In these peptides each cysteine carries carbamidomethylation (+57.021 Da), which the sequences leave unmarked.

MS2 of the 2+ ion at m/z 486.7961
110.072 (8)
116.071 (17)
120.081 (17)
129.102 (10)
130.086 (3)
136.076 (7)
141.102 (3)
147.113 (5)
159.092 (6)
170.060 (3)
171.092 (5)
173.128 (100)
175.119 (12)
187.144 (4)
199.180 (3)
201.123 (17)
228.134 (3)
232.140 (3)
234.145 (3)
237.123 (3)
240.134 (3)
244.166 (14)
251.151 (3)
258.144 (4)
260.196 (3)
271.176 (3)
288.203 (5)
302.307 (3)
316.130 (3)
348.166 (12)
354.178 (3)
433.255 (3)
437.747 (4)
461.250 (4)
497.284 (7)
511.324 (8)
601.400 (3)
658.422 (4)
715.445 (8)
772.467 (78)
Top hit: SLGGGLSILR
Reliability: 99%
Other candidates: nothing close
Molecular formula: C42H77N13O13
Theoretical neutral mass: 971.5764 Da
Precursor mass error: +1.3 ppm
Bonds covered: 6 of 9
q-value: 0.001
Protein's organism: Phaffia rhodozyma
Neutral mass: 971.578 Da
Order taken from the database: S1-L2, L6-I8
Peak labels:
110.072 (8) (?)
116.071 (17) (?)
120.081 (17) (?)
129.102 (10) (?)
130.086 (3) (?)
136.076 (7) (?)
141.102 (3) (?)
147.113 (5) (?)
159.092 (6) (?)
170.060 (3) (?)
171.092 (5) (?)
173.128 (100) (a2+)
175.119 (12) (y1+)
187.144 (4) (?)
199.180 (3) (?)
201.123 (17) (b2+)
228.134 (3) (int(LGG))
232.140 (3) (?)
234.145 (3) (?)
237.123 (3) (?)
240.134 (3) (b3-H2O+)
244.166 (14) (?)
251.151 (3) (?)
258.144 (4) (b3+)
260.196 (3) (?)
271.176 (3) (y2-NH3+)
288.203 (5) (y2+)
302.307 (3) (?)
316.130 (3) (?)
348.166 (12) (?)
354.178 (3) (b5-H2O+)
433.255 (3) (?)
437.747 (4) (?)
461.250 (4) (?)
497.284 (7) (?)
511.324 (8) (?)
601.400 (3) (y5+)
658.422 (4) (y6+)
715.445 (8) (y7+)
772.467 (78) (y8+)

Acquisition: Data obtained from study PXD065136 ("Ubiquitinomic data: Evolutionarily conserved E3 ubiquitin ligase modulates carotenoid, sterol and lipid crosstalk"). Sampled organism(s): Phaffia rhodozyma. Recorded for this sample: strain: CBS 6938; genotype: wild type; material: cells; time: 12 h culture; extract: K-ε-GG ubiquitin remnant peptide enrichment. Proteins were subjected to digestion with trypsin. The peptide ions were fragmented by HCD; the mass spectrometer was Q Exactive HF-X.